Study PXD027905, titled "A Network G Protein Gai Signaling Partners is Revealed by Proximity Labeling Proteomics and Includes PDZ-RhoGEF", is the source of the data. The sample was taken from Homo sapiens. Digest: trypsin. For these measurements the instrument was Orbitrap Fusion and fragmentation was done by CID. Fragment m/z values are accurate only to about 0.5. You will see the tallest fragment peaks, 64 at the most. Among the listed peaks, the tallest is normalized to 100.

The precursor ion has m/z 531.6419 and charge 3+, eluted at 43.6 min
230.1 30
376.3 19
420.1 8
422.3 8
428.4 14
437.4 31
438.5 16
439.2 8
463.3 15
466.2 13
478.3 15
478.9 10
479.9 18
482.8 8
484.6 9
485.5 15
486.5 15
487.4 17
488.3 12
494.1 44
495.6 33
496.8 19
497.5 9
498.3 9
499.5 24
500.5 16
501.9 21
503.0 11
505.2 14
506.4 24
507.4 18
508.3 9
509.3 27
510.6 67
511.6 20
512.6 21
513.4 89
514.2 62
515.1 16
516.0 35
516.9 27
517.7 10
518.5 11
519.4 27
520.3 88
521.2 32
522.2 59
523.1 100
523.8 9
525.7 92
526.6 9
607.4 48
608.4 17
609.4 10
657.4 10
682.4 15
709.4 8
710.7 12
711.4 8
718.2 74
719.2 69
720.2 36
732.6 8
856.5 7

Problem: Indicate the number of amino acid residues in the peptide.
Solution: A total of 11 residues.

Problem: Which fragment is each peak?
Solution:
- y(1) +K[TMT6plex], 376.3
- y(2) +S, 463.3
- y(3) +G, 520.3
- y(4) +S, 607.4
- b(6)++, 437.4
- b(7)++ +L, 494.1
- b(6)-NH3, 856.5
- precursor-H2O+++, 525.7
- y(3) iso1, 521.2
- y(4) iso1, 608.4

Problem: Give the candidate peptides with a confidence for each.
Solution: [TMT6plex]-RQQGSSLSGSK[TMT6plex]
Estimated probability: 0.99

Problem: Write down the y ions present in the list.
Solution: y1, y2, y3 and y4.

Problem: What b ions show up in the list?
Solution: b6 and b7.

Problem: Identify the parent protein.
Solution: ARF GTPase-activating protein GIT2 (GIT2, Q14161), residues 356 to 366.

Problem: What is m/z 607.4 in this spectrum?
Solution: The peak at m/z 607.4 belongs to y(4), i.e. the last 4 residues (SGSK), charge 1+.